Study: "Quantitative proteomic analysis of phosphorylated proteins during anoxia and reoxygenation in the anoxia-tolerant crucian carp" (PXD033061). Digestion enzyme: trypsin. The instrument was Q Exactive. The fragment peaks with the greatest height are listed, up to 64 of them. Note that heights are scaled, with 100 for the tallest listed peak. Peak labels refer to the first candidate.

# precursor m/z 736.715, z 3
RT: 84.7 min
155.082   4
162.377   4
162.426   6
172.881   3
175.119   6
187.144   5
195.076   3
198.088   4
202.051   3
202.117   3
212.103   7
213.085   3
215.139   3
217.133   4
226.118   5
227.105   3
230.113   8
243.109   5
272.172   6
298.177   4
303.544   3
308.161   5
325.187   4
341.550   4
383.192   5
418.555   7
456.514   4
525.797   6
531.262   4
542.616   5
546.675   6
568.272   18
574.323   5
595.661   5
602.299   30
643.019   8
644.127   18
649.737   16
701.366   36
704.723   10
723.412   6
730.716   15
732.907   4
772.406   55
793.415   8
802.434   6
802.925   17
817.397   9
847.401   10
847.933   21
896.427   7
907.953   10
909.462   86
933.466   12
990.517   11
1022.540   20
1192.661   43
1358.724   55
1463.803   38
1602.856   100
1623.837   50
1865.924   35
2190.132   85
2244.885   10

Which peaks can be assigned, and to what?
  175.119 y1
  531.262 y4
  602.299 y5
  701.366 y6
  772.406 y7
  909.462 y8
  1022.540 y9
  1192.661 y11
  1463.803 y14
  1623.837 y15
  847.933 y16++
  1865.924 y18
  933.466 y18++
  230.113 b2
  212.103 b2-H2O
  213.085 b2-NH3
  325.187 b3-H2O
  383.192 b4-NH3
  568.272 b6-NH3
  202.117 a2
  730.716 precursor-H2O+++
  187.144 int(TI-CO)
  215.139 int(TI)
  243.109 int(NQ)

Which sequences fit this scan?
QTIGNAC[+57.0215]GTIGLIHAVANNQR
Conf.: 99%

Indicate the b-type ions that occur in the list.
b2.

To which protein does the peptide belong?
Ubiquitin carboxyl-terminal hydrolase (LOC113053348, A0A6P6KP44, Carassius auratus), residues 89 to 109 (other genes whose proteins hold it: 2).

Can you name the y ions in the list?
y1, y4, y5, y6, y7, y8, y9, y11, y14, y15, y16 and y18.

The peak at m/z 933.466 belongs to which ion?
The signal at m/z 933.466 corresponds to y18++, namely the last 18 residues (GNACGTIGLIHAVANNQR), charge 2+.